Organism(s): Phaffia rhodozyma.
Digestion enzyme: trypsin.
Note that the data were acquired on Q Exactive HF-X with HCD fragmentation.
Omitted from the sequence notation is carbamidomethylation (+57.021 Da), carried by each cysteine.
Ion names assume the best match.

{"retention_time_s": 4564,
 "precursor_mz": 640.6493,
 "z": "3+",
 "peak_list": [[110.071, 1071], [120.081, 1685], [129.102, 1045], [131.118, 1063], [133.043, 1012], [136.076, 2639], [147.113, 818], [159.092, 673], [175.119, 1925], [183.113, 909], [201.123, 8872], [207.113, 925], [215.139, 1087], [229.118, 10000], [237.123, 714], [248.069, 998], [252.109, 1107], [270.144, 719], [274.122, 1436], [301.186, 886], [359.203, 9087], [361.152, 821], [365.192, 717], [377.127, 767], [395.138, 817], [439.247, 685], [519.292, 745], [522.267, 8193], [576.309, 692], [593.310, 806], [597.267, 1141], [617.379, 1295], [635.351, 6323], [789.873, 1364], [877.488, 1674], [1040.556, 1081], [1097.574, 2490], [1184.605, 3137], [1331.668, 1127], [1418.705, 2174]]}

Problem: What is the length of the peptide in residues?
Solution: 15 amino acid residues.

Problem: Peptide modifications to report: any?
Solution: Yes. To be listed: a diglycine remnant of ubiquitin on K10.

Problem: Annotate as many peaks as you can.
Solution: {"120.08": "imm. F", "133.04": "imm. C(cam)", "136.08": "imm. Y", "175.12": "y1", "201.12": "a2", "229.12": "b2", "248.07": "internal CS", "274.12": "internal IC", "359.20": "y3", "361.15": "internal ICS", "377.13": "internal CSF-H2O", "395.14": "internal CSF", "439.25": "y6++", "519.29": "internal YK[GG]I", "522.27": "y4", "576.31": "internal GYK[GG]I", "635.35": "y5", "789.87": "y12++", "877.49": "y6", "1040.56": "y7", "1097.57": "y8", "1184.61": "y9", "1331.67": "y10", "1418.71": "y11"}

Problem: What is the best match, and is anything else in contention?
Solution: VEICSFSGYK[GG]IYPSR
Assignment confidence: secure, 99%

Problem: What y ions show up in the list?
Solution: y1, y3, y4, y5, y6, y7, y8, y9, y10, y11 and y12.